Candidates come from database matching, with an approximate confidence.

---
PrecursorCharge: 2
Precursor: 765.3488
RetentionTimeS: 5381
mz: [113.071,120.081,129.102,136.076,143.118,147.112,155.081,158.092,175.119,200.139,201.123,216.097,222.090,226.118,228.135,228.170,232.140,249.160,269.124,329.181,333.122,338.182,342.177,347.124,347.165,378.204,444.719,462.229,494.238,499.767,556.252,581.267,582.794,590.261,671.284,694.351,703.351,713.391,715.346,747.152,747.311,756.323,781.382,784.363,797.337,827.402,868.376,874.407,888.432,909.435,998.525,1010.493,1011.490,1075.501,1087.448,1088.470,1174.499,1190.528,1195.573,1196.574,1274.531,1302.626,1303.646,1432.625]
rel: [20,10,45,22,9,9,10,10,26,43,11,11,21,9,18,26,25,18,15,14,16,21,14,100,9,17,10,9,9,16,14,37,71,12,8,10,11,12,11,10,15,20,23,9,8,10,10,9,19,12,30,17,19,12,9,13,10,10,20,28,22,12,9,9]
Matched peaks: 175.119 y1; 462.229 y4; 797.337 y7; 868.376 y8; 1088.470 y10; 1274.531 y12; 158.092 y1-NH3; 715.346 b7-H2O; 129.102 a1; 228.170 a2; 136.076 immonium Y
Candidate: (+57.02)-VVDAGYAGYDSAER, probability 35%

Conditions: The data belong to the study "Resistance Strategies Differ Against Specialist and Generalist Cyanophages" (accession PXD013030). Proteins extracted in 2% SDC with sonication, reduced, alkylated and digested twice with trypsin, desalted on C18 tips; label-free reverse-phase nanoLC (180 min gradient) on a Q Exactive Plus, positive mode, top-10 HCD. The protein sample was treated with trypsin for digestion. Method used for fragmentation: HCD.